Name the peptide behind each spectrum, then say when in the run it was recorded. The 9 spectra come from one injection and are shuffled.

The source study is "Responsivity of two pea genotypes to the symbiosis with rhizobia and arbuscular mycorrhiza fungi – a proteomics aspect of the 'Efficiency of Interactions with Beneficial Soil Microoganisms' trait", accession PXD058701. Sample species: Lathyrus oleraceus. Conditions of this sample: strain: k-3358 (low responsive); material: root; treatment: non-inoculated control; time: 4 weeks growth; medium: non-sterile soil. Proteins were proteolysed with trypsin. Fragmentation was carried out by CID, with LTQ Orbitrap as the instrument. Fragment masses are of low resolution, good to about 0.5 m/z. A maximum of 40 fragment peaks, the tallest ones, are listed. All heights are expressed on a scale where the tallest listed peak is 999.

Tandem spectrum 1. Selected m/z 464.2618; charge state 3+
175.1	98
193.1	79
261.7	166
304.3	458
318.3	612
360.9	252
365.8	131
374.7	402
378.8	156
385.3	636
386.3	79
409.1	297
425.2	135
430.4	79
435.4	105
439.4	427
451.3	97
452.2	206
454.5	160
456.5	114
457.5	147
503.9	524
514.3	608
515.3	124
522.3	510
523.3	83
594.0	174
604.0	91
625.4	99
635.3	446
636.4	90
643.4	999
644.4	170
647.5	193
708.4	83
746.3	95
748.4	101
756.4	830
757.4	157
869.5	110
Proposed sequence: PSSHLLLEEPIR
Conf.: almost certain
Other contenders: none found
Labelled peaks: y1 at 175.1, y3 at 385.3, y3^2 at 193.1, y4 at 514.3, y5 at 643.4, y6 at 756.4, y6^2 at 378.8, y7 at 869.5, y7^2 at 435.4, y10^2 at 604.0, y11^2 at 647.5, b4 at 409.1, b5 at 522.3, b5^2 at 261.7, b6 at 635.3, b6^2 at 318.3, b7 at 748.4, b7^2 at 374.7, b8^2 at 439.4, b9^2 at 503.9, y5-18 at 625.4, b7-18^2 at 365.8, b8-18^2 at 430.4, y3 isotope at 386.3, y4 isotope at 515.3, b5 isotope at 523.3, b6 isotope at 636.4, y5 isotope at 644.4, y6 isotope at 757.4
Recorded at 72.8 min

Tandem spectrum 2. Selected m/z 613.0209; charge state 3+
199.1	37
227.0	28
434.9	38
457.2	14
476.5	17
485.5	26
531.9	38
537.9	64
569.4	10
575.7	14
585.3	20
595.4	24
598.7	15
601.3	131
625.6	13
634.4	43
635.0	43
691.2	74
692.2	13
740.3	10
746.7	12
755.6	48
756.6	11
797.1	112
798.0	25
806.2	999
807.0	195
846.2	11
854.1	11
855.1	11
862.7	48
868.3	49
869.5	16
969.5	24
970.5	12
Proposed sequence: LITELGIKTPADKFYK
Conf.: almost certain
Other contenders: none found
Labelled peaks: y7 at 868.3, y11^2 at 634.4, y14^2 at 806.2, y14^3 at 537.9, y15^2 at 862.7, b2 at 227.0, b7 at 740.3, y14-18^2 at 797.1, a2 at 199.1, y7 isotope at 869.5
Recorded at 77.3 min

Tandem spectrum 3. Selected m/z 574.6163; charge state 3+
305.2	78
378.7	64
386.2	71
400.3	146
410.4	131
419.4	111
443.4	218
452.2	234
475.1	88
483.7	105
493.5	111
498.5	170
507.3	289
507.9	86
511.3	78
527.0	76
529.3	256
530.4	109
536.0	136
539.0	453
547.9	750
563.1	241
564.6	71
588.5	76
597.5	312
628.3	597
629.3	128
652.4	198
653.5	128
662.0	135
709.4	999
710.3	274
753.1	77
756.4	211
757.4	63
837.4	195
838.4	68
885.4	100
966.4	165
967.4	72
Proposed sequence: GKDVEVQEQGAEFSAK
Conf.: almost certain
Other contenders: none found
Labelled peaks: y3 at 305.2, y4 at 452.2, y6 at 652.4, y7 at 709.4, y8 at 837.4, y8^2 at 419.4, y9 at 966.4, y9^2 at 483.7, y10^2 at 547.9, y11^2 at 597.5, y12^2 at 662.0, b4 at 400.3, b5 at 529.3, b6 at 628.3, b7 at 756.4, b7^2 at 378.7, b8 at 885.4, b8^2 at 443.4, b9^2 at 507.3, b10^2 at 536.0, b14^2 at 753.1, y8-18^2 at 410.4, b5-18 at 511.3, b9-18^2 at 498.5, b10-18^2 at 527.0, b5 isotope at 530.4, b6 isotope at 629.3, y7 isotope at 710.3, b7 isotope at 757.4, y8 isotope at 838.4, y9 isotope at 967.4
Recorded at 52.3 min

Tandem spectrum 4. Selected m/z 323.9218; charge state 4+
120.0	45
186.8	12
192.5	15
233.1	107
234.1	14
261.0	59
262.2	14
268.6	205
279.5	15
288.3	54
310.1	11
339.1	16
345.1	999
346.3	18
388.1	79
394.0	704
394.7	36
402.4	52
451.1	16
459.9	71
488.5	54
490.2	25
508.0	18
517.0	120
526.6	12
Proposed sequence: LFGGDIDKHYK
Conf.: almost certain
Other contenders: none found
Labelled peaks: y4^2 at 288.3, y6^2 at 402.4, y6^3 at 268.6, y7^2 at 459.9, y8^2 at 488.5, y9^2 at 517.0, y9^3 at 345.1, y10^3 at 394.0, b2 at 261.0, b5 at 490.2, a2 at 233.1, imm. F at 120.0
Recorded at 56.2 min

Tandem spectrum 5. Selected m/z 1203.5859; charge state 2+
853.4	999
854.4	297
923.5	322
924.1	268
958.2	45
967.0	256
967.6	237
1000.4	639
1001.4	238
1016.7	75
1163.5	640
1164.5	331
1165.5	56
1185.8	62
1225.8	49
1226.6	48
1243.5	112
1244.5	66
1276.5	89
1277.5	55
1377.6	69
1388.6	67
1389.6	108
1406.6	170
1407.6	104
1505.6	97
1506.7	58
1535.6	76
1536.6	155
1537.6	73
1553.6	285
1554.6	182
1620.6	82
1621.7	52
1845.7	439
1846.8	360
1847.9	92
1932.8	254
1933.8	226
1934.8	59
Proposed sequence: FNIVSPGADQTIYFPYTETSR
Conf.: almost certain
Other contenders: none found
Labelled peaks: y7 at 853.4, y8 at 1000.4, y9 at 1163.5, y10 at 1276.5, y11 at 1377.6, y12 at 1505.6, y13 at 1620.6, y16 at 1845.7, y16^2 at 923.5, y17 at 1932.8, y17^2 at 967.0, y18^2 at 1016.7, b12 at 1243.5, b13 at 1406.6, b14 at 1553.6, b13-18 at 1388.6, b13-17 at 1389.6, b14-18 at 1535.6, b14-17 at 1536.6, y7 isotope at 854.4, y8 isotope at 1001.4, y9 isotope at 1164.5, b12 isotope at 1244.5, y10 isotope at 1277.5, b13 isotope at 1407.6, y12 isotope at 1506.7, b14-17 isotope at 1537.6, b14 isotope at 1554.6, y13 isotope at 1621.7, y16 isotope at 1846.8, y17 isotope at 1933.8
Recorded at 98.5 min

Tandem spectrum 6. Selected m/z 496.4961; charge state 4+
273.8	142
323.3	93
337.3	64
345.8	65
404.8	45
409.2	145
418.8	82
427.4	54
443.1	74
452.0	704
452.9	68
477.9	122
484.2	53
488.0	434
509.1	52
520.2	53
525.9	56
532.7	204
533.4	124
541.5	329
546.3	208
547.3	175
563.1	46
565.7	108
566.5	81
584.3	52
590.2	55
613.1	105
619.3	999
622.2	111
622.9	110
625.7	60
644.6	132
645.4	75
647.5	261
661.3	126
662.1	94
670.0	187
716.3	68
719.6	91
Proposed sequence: KSEHAHYLDWAVHSFR
Conf.: almost certain
Other contenders: none found
Labelled peaks: y3 at 409.2, y4 at 546.3, y4^2 at 273.8, y6 at 716.3, y7^2 at 452.0, y9^2 at 565.7, y10^2 at 647.5, y11^3 at 477.9, y15^3 at 619.3, b6^2 at 345.8, b7^2 at 427.4, b9^2 at 541.5, b11^2 at 670.0, b12^2 at 719.6
Recorded at 72.2 min

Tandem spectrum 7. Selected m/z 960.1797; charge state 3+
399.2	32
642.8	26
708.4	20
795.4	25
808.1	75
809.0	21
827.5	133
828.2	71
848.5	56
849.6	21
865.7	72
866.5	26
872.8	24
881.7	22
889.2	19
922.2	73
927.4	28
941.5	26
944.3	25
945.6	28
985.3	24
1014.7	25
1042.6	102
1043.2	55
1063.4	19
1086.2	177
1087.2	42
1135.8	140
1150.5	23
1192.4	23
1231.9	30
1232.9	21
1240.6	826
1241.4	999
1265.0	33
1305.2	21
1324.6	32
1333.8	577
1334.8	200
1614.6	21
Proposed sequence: VIGEPIVSGLALDGSWLWHPDFVTAAK
Conf.: almost certain
Other contenders: none found
Labelled peaks: y8 at 848.5, y11^2 at 642.8, y14^2 at 808.1, y15^2 at 865.7, y16^2 at 922.2, y19^2 at 1042.6, y20^2 at 1086.2, y21^2 at 1135.8, y22^2 at 1192.4, y23^2 at 1240.6, y23^3 at 827.5, y24^2 at 1305.2, y25^2 at 1333.8, y26^3 at 927.4, b4 at 399.2, b7 at 708.4, b13 at 1265.0, y8 isotope at 849.6
Recorded at 121.3 min

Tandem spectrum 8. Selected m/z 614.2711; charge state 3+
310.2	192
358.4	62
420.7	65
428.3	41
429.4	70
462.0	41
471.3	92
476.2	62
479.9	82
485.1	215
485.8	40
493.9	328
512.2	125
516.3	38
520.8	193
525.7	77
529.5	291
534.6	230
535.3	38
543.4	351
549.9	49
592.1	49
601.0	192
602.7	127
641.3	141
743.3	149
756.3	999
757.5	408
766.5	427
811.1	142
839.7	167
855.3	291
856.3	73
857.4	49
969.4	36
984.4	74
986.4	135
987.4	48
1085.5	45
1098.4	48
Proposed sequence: YGGTHQVNEVDESDYK
Conf.: almost certain
Other contenders: none found
Labelled peaks: y2 at 310.2, y4 at 512.2, y5 at 641.3, y6 at 756.3, y7 at 855.3, y7^2 at 428.3, y8 at 984.4, y9 at 1098.4, y9^2 at 549.9, y14^2 at 811.1, y15^2 at 839.7, b5 at 516.3, b7 at 743.3, b8 at 857.4, b8^2 at 429.4, b9 at 986.4, b9^2 at 493.9, b10 at 1085.5, b10^2 at 543.4, b11^2 at 601.0, b14^2 at 766.5, b9-17 at 969.4, b9-18^2 or b9-17^2 at 485.1, y6 isotope at 757.5, y7 isotope at 856.3, b9 isotope at 987.4
Recorded at 48.0 min

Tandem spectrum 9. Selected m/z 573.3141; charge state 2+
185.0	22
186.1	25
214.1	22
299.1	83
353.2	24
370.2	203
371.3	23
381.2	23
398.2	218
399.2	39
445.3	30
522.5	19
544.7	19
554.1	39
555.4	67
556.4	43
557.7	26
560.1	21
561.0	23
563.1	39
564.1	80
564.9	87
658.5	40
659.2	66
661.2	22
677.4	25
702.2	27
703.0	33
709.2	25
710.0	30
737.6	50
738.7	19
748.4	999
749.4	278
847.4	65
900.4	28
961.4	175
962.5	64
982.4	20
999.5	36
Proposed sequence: LANVPEEFVK
Conf.: almost certain
Other contenders: none found
Labelled peaks: y6 at 748.4, y7 at 847.4, y8 at 961.4, b2 at 185.0, b3 at 299.1, b4 at 398.2, b8 at 900.4, b9 at 999.5, b4-17 at 381.2, b9-17 at 982.4, a4 at 370.2, b4 isotope at 399.2, y6 isotope at 749.4, y8 isotope at 962.5
Recorded at 74.0 min